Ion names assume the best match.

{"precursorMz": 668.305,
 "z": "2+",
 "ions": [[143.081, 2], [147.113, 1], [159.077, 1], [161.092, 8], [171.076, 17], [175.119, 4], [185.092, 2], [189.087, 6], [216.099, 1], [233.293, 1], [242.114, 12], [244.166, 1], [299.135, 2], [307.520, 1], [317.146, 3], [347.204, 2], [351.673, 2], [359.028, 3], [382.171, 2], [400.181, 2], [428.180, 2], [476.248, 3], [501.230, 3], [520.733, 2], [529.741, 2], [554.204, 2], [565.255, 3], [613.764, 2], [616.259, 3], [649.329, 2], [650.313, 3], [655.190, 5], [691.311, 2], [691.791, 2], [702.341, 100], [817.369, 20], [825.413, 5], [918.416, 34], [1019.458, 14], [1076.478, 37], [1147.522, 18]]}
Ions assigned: 175.12 y1, 347.20 y3, 476.25 y4, 702.34 y6, 351.67 y6++, 817.37 y7, 918.42 y8, 1019.46 y9, 1076.48 y10, 1147.52 y11, 189.09 b2, 317.15 b4, 529.74 y10-H2O++, 565.26 y11-H2O++, 171.08 b2-H2O, 242.11 b3-H2O, 299.14 b4-H2O, 400.18 b5-H2O, 501.23 b6-H2O, 616.26 b7-H2O, 161.09 a2, 159.08 int SA, 216.10 int SAG
Best hit: TSAGTTDPEEATR, probability 99%
Modified residues: none; Chemical formula: C52H86N16O25; Monoisotopic mass: 1334.5950 Da; Share of listed intensity explained: 88%; Backbone bonds with an ion: 9 of 12; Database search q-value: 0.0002; Protein match: Ensconsin (MAP7, Q14244); Residues: 469-481; Measured neutral mass: 1334.595 Da; Order not shown by the fragments: T1-S2, P8-E9, A11-T12

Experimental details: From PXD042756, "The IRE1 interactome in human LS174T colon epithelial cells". The sample is from Homo sapiens. Affinity purification mass spectrometry in LS174T colon epithelial cells compared interaction partners of FLAG-tagged IRE1beta and IRE1alpha against empty-vector control cells. Transgene expression was induced with doxycycline, with three pulldown repeats per condition. Sample details: strain: LS174T; material: colon epithelial cell line. The enzyme used for digestion was trypsin. Instrument for these spectra: Q Exactive. Charge deconvolution was applied to those fragments whose charge was readable.